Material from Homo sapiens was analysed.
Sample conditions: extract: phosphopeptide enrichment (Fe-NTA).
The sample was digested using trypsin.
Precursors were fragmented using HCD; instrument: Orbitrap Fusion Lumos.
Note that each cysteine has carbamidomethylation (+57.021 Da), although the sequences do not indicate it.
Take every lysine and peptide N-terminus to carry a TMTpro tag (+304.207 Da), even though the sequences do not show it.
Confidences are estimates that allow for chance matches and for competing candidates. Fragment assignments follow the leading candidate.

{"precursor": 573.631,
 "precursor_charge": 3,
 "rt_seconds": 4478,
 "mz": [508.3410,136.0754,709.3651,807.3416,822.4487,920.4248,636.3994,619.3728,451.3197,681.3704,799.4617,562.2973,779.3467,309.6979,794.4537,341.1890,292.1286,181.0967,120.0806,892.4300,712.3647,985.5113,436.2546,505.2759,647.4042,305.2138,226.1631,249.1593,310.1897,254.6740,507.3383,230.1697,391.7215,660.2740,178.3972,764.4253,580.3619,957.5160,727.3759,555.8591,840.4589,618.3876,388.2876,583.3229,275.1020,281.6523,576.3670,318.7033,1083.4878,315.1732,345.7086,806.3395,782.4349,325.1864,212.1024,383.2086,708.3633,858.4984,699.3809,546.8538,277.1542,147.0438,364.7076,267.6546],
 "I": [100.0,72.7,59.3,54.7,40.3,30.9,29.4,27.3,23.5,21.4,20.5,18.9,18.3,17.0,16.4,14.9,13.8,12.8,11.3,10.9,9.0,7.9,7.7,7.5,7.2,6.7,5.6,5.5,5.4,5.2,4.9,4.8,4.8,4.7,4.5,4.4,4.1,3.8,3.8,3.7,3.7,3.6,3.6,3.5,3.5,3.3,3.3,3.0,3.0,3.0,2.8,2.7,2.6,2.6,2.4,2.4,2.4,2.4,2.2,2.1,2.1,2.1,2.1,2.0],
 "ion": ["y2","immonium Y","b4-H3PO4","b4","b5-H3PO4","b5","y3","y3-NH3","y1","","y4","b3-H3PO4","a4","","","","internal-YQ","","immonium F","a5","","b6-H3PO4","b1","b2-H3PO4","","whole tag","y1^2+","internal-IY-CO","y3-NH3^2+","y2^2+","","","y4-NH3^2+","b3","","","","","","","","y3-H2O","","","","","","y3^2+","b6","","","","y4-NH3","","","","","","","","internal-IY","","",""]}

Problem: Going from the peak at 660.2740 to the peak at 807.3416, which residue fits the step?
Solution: The match is phenylalanine (F): gap 147.0676, residue mass 147.0684.

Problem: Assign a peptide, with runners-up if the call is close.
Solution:
  MS[Phospho]GFIYQGK - firm